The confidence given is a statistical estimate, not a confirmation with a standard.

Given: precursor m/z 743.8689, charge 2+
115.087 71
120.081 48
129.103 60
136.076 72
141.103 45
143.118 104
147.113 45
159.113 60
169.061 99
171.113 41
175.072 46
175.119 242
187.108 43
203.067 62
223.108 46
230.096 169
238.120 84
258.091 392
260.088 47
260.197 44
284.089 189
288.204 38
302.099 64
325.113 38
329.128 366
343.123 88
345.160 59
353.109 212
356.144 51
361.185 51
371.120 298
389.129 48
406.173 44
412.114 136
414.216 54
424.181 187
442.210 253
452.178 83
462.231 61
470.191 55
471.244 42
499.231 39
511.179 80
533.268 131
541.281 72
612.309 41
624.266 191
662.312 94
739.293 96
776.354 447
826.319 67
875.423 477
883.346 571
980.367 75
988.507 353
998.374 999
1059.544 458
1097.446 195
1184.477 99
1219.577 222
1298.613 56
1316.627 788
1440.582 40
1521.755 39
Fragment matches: 143.118 is a2, 171.113 is b2, 175.119 is y1, 329.128 is int(PC(cam)A), 345.160 is int(C(cam)AL), 361.185 is y3, 442.210 is int(LPC(cam)A), 462.231 is y4, 499.231 is b5, 533.268 is y5, 541.281 is int(PC(cam)ALV), 662.312 is y6, 776.354 is y7, 875.423 is y8, 988.507 is y9, 1059.544 is y10, 1219.577 is y11, 1298.613 is y12-H2O, 1316.627 is y12
Peptide matches: {"GLPC(cam)ALVNEATGER": "very high"}
PTMs: carbamidomethylation on C4; Chemical formula: C61H103N19O22S; Theoretical neutral mass: 1485.7246 Da; Share of listed intensity explained: 44%; Bonds covered: 11 of 13; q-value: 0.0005; Taxon: Sordaria macrospora; Precursor neutral mass: 1485.723 Da; Stretches of unproven order: G1-L2, G12-E13

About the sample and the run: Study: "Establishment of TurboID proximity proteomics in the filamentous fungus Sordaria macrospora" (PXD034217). The biological source of the sample is Sordaria macrospora. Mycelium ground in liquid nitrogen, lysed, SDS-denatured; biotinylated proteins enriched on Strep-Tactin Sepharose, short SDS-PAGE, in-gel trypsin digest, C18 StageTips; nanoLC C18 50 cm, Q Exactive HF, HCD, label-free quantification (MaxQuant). The enzyme used for digestion was trypsin. MS/MS acquired on Q Exactive HF. Processing: isotope clusters collapsed and converted to charge 1; other peaks left as measured.